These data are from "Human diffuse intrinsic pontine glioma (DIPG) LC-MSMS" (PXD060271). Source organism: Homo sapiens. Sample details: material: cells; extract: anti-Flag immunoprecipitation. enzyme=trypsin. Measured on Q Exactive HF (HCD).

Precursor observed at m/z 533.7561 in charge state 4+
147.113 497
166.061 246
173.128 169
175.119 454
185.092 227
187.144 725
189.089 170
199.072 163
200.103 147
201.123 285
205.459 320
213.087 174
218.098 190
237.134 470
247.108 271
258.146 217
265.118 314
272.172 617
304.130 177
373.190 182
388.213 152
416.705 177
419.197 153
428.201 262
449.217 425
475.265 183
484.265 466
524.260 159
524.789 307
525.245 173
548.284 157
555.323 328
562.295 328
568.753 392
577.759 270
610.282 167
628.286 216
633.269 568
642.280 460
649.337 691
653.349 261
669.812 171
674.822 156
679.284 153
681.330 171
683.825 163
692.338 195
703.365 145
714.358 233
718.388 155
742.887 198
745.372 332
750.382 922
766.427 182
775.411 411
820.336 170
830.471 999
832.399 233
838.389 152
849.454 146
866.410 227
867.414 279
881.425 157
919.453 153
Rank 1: KSEAGHASSPDSEVTSLC[Propionamide]QK - 0.75
Identified fragments: 147.113 y1; 258.146 y2-NH3; 419.197 b9-H2O 2+; 428.201 b9 2+; 449.217 y3; 524.260 y9-H2O 2+; 562.295 y4; 568.753 b12-H2O 2+; 577.759 b12 2+; 633.269 b13-H2O 2+; 642.280 b13 2+; 649.337 y5; 681.330 b7; 750.382 y6; 849.454 y7